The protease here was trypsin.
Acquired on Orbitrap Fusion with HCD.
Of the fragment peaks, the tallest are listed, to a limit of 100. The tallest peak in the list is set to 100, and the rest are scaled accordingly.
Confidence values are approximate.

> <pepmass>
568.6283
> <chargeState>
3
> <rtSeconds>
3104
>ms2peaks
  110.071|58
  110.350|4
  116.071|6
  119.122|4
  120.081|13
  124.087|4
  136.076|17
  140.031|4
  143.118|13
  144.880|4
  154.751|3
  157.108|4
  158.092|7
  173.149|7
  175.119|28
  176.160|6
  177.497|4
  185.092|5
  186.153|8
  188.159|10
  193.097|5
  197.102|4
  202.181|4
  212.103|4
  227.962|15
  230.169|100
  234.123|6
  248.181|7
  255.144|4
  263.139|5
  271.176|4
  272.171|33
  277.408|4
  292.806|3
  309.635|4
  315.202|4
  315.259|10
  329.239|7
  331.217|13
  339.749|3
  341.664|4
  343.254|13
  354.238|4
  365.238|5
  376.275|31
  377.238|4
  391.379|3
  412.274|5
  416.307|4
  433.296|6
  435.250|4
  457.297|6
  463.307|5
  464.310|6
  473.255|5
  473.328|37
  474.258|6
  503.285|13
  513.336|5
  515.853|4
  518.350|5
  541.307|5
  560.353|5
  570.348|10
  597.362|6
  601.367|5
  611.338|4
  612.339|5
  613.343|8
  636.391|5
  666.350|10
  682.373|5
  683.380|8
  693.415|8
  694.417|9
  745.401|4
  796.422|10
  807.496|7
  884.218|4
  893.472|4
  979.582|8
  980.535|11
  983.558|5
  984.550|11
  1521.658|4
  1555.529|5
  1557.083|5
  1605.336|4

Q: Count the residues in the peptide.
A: The peptide has 13 residues.

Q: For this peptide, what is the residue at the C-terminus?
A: Arginine, i.e. R.

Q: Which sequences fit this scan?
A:
* (+229.16)-FYAAPNSHSIDPR 98%

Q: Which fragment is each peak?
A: 230.17 is intact tag, 110.07 is H immonium, 272.17 is y2, 175.12 is y1, 136.08 is Y immonium, 120.08 is F immonium, 158.09 is y1-NH3, 682.37 is b4, 255.14 is y2-NH3, 611.34 is b3, 377.24 is b1, 157.11 is y1-H2O, 893.47 is b6

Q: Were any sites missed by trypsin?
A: No, none.